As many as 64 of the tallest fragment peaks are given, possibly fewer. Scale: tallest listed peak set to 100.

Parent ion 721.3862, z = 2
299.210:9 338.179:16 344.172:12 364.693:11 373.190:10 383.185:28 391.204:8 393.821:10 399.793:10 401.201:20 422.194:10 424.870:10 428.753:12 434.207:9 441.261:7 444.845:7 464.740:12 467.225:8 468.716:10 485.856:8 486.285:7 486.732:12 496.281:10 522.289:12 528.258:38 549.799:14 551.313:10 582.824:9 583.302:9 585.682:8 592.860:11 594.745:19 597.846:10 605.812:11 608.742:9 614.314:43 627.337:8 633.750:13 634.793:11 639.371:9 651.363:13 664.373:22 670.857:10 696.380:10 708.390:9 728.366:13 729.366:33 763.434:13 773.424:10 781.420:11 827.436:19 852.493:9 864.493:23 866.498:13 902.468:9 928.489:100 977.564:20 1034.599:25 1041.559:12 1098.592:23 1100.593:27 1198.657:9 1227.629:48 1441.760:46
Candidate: TIEGITVTVHM[+15.9949]PK [99%]
Chemical formula: C63H108N16O20S; Calculated mass: 1440.7647 Da; Mass error: -4.7 ppm; Explained intensity: 56%; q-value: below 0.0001; Protein match: AP-3 complex subunit mu-1 (AP3M1, Q24K11); Location: 304-316; Precursor neutral mass: 1440.758 Da; Stretches of unproven order: M11-K13
Explained peaks: 338.179 -> internal-TVH; 364.693 -> y6^2; 373.190 -> y3-H2O; 383.185 -> b4-H2O; 391.204 -> y3; 401.201 -> b4; 464.740 -> y8^2; 496.281 -> b5-H2O; 528.258 -> y4; 549.799 -> y10^2; 605.812 -> y11-NH3^2; 614.314 -> y11^2; 627.337 -> y5; 664.373 -> y6-CH4SO; 670.857 -> y12^2; 696.380 -> b7-H2O; 728.366 -> y6; 827.436 -> y7; 864.493 -> y8-CH4SO; 928.489 -> y8; 1034.599 -> y10-CH4SO; 1041.559 -> y9; 1098.592 -> y10; 1227.629 -> y11; 1441.760 -> prec

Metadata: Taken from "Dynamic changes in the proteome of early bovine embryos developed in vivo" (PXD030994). The biological source of the sample is Bos taurus. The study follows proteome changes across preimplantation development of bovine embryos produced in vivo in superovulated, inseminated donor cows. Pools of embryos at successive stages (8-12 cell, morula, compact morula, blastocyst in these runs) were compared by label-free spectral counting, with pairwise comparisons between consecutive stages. The sample: strain: Holstein (donor dams); material: pooled embryos; setting: developed in vivo; time: blastocyst. Enzymatic digestion was performed using trypsin. Measured on timsTOF Pro.